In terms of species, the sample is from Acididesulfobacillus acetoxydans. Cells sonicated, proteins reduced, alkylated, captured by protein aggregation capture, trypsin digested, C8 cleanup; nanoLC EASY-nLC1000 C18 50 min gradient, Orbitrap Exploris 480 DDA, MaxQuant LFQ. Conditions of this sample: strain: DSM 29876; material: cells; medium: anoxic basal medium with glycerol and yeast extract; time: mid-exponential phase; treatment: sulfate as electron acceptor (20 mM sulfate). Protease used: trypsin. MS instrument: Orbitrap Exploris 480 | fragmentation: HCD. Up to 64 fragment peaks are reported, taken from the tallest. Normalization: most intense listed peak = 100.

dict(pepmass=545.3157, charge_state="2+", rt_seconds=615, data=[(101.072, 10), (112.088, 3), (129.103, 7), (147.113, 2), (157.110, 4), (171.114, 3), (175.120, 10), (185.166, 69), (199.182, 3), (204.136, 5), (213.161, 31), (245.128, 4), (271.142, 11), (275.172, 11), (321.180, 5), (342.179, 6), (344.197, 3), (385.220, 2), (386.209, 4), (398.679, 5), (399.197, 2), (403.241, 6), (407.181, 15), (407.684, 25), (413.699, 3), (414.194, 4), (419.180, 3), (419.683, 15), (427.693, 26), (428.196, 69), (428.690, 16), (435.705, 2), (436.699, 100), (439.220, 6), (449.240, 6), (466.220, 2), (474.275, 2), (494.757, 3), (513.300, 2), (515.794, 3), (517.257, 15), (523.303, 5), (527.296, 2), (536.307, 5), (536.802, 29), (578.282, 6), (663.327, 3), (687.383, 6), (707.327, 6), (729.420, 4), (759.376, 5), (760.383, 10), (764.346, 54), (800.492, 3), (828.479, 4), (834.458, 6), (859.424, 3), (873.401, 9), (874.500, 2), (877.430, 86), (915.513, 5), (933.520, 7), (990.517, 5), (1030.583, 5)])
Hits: {"RVFPTQVSR": 0.90}
Formula: C48H80N16O13 | Theoretical neutral mass: 1088.6091 Da | Error: +7.1 ppm | Intensity explained: 13% | Order taken from the database: P4-Q6
Interpreted peaks:
precursor-NH3²⁺: 536.802
immonium Q: 101.072
y1: 175.120
y8: 933.520
y7: 834.458
y6: 687.383
b3: 403.241
b8: 915.513
precursor-H2O²⁺: 536.307
b7: 828.479
y2-NH3: 245.128
y1-H2O: 157.110
b6: 729.420
immonium R-NH3: 112.088
y6²⁺: 344.197
Probably co-isolated: VILGEEQSSK, 2+, precursor 545.30. Ions: y1 147.113, b2 213.161, y3 321.180, y4 449.240, y5 578.282, y6 707.327, y7 764.346, y8 877.430, y9 990.517